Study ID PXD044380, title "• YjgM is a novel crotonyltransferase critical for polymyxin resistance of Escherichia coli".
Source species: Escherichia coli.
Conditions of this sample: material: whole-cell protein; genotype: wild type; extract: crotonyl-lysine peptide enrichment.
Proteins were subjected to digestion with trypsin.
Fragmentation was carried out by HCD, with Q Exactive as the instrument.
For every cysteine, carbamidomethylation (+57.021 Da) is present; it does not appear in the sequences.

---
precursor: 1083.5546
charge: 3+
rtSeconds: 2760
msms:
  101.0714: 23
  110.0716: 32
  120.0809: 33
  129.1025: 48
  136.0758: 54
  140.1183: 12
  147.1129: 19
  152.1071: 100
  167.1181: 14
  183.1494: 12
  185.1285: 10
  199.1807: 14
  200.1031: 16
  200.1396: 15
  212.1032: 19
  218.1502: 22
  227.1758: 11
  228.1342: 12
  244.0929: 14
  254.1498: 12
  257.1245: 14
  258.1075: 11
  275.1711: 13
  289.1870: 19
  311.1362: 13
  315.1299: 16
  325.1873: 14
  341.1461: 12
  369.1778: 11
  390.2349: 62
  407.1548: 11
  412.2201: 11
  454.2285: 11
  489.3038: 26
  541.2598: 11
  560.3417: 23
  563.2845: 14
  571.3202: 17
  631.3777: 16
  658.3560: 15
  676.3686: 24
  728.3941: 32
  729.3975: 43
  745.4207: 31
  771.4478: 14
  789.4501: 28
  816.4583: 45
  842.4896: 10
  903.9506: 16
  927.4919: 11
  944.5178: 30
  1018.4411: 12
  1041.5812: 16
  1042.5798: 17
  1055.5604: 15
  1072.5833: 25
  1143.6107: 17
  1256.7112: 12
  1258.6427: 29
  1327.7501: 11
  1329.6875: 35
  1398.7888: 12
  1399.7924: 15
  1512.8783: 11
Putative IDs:
* LLGTQYISK[+68.0262]QEYDQALADAQQANAAVTAAK, 99%
Elemental formula: C142H226N38O49 | Monoisotopic mass: 3247.6361 Da | Error: +1.8 ppm | Explained intensity: 58% | Species: Escherichia coli | Order not shown by the fragments: G3-Y6, S8-A15, L16-A17, A19-Q20
Ions assigned:
390.23 → y4
136.08 → imm. Y
129.10 → y1-H2O
816.46 → y9
728.39 → y8-NH3
745.42 → y8
944.52 → y10
1258.64 → y13
789.45 → b7
489.30 → y5
676.37 → b6
101.07 → imm. Q
560.34 → y6
218.15 → y2
289.19 → y3
147.11 → y1
1143.61 → y12
903.95 → b15(2+)
200.10 → internal QA
631.38 → y7
315.13 → internal DQA
658.36 → b6-H2O
200.14 → y2-H2O
257.12 → internal QQ
771.45 → b7-H2O
325.19 → internal K[+68.0262]Q
199.18 → a2
244.09 → internal DQ
407.15 → internal YDQ
227.18 → b2
927.49 → y10-NH3
541.26 → internal SK[+68.0262]QE
454.23 → internal K[+68.0262]QE
258.11 → internal QE
412.22 → internal SK[+68.0262]Q
185.13 → internal AL